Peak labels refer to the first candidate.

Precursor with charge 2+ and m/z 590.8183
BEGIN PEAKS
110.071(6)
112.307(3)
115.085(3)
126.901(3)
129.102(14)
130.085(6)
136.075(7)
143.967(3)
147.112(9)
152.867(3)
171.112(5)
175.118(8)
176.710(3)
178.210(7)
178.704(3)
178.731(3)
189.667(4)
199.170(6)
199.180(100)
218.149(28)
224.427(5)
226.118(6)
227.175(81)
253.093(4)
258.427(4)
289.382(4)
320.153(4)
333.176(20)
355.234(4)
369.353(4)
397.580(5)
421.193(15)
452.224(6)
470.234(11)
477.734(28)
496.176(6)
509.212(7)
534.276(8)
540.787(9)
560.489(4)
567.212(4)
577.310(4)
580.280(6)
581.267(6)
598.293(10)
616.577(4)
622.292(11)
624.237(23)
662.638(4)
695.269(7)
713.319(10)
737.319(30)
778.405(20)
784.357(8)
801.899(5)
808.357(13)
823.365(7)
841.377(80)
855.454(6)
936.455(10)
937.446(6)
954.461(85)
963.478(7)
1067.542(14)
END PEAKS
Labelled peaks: 110.071 [immonium H], 129.102 [y1-H2O], 130.085 [y1-NH3], 147.112 [y1], 171.112 [internal LG], 199.180 [a2], 218.149 [y2], 227.175 [b2], 253.093 [internal HN(deam)], 333.176 [y3], 355.234 [internal LLGA], 421.193 [y8++], 452.224 [y4-H2O], 470.234 [y4], 477.734 [y9++], 496.176 [internal DQHN(deam)], 534.276 [y10++], 581.267 [y5-NH3], 598.293 [y5], 713.319 [y6], 784.357 [y7], 823.365 [y8-H2O], 841.377 [y8], 936.455 [y9-H2O], 954.461 [y9], 963.478 [b9], 1067.542 [y10]
Putative peptide: ILLGADQHN(deam)AK (firm, 99%)
Intensity explained: 70%
Bonds covered: 10 of 10
Protein match: Multifunctional fusion protein (secDF, A5FHP4)
Residues: 332-342
Precursor neutral mass: 1179.622 Da

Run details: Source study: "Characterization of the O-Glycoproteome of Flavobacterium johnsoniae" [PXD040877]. Species: Flavobacterium johnsoniae UW101. Sample conditions: strain: UW101; extract: SDS-PAGE gel bands, trypsin digest. Digestion of the proteins employed trypsin. The data come from Orbitrap Fusion Lumos.